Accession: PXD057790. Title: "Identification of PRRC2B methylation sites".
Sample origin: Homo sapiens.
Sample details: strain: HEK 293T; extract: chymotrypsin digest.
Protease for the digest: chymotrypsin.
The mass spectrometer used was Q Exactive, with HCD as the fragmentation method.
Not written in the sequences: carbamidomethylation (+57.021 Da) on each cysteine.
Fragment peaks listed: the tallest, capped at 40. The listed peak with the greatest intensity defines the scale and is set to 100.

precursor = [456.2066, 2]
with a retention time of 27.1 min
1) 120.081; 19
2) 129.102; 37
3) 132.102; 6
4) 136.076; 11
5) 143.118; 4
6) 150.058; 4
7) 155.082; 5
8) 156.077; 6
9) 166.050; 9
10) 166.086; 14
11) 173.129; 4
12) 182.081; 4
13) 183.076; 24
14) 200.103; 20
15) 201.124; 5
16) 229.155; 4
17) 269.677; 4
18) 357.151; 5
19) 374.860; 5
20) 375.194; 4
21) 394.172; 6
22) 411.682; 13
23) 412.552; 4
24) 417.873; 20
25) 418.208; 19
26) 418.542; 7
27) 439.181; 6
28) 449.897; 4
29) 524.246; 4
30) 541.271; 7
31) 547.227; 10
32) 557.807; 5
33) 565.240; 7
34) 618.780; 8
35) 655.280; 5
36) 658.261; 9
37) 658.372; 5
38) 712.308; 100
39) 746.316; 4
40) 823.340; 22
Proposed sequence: AQGMRSDF
Estimated confidence: very strong
Mods: none
Chemical formula: C37H58N12O13S
Backbone bonds with an ion: 4 of 7
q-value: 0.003
Species: Homo sapiens
Neutral mass: 910.399 Da
Stretches of unproven order: A1-Q2, R5-D7
Interpreted peaks: y1 +F at 166.09, y4 +RSD at 524.25, y5 +M at 655.28, y6 +G at 712.31, b2 +AQ at 200.10, y7-NH3 at 823.34, y7-H2O++ at 411.68, b2-NH3 at 183.08, F immonium at 120.08